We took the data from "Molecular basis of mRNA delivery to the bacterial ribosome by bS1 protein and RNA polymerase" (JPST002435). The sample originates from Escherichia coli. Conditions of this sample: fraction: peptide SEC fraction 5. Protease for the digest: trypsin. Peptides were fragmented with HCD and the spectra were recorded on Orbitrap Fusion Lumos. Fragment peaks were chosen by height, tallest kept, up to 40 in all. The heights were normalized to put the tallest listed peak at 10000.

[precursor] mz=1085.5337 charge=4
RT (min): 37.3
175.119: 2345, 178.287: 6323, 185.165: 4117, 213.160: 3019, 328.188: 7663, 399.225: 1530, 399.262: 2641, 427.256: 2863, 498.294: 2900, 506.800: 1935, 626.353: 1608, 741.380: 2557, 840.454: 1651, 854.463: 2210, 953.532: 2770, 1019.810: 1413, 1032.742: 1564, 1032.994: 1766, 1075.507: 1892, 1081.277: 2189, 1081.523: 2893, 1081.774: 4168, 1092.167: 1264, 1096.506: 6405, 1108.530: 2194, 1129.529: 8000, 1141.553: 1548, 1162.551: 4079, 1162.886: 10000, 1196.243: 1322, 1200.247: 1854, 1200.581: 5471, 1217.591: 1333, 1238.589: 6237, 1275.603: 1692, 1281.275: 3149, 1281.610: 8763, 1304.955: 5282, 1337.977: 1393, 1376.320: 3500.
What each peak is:
| m/z | ion |
|---|---|
| 175.12 | y1+ +R |
| 506.80 | y8++ |
| 840.45 | y15++ |
| 1019.81 | y27+++ |
| 1096.51 | y29+++ +TE |
| 1129.53 | y30+++ +V |
| 1162.55 | y31+++ +V |
| 1200.25 | y32+++ +L |
| 1238.59 | y33+++ +D |
| 1281.28 | y34+++ +Q |
| 1304.96 | y35+++ +A |
| 1337.98 | y36+++ +V |
| 1376.32 | y37+++ +D |
| 213.16 | b2+ +LV |
| 328.19 | b3+ +D |
| 427.26 | b4+ +V |
| 498.29 | b5+ +A |
| 626.35 | b6+ +Q |
| 741.38 | b7+ +D |
| 854.46 | b8+ +L |
| 953.53 | b9+ +V |
| 185.17 | a2+ |
| 399.26 | a4+ |
| 1081.28 | precursor-NH3++++ |
| 399.23 | internal VIEG |
| 1081.52 | precursor-NH3++++ M+1 |
| 1081.77 | precursor-NH3++++ M+2 |
| 1162.89 | y31+++ M+1 |
| 1200.58 | y32+++ M+1 |
| 1281.61 | y34+++ M+1 |
Peptide call: LVDVAQDLVVTEDDC(+71.04)GTHEGIMM(+15.99)TPVIEGGDVKEPLRDR
Reliability: very weak, 20%
Alternatives: LVDVAQDLVVTEDDC(+71.04)GTHEGIM(+15.99)MTPVIEGGDVKEPLRDR (very weak, 15%)